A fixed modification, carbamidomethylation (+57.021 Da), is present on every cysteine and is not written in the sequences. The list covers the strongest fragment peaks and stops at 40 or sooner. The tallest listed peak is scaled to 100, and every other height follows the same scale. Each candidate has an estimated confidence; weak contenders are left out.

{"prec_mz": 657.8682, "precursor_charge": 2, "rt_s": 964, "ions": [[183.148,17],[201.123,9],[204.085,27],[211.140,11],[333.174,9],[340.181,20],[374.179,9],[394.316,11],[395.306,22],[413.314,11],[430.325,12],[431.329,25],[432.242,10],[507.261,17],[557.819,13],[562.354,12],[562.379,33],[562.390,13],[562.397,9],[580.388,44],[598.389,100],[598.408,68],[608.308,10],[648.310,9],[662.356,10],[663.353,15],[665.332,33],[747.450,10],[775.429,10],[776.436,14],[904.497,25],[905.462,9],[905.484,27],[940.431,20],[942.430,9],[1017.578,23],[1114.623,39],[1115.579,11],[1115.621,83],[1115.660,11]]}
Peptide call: TVPLEIMVVGEK (secure)
Elemental formula: C59H103N13O18S
Calculated mass: 1313.7265 Da
Matched intensity: 17%
Precursor neutral mass: 1313.722 Da
Peak identities:
201.12,b2
333.17,y3
432.24,y4
557.82,y10^2
662.36,y6
775.43,y7
904.50,y8
1017.58,y9
1114.62,y10

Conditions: Proteins were digested with trypsin. Measured on TripleTOF 5600.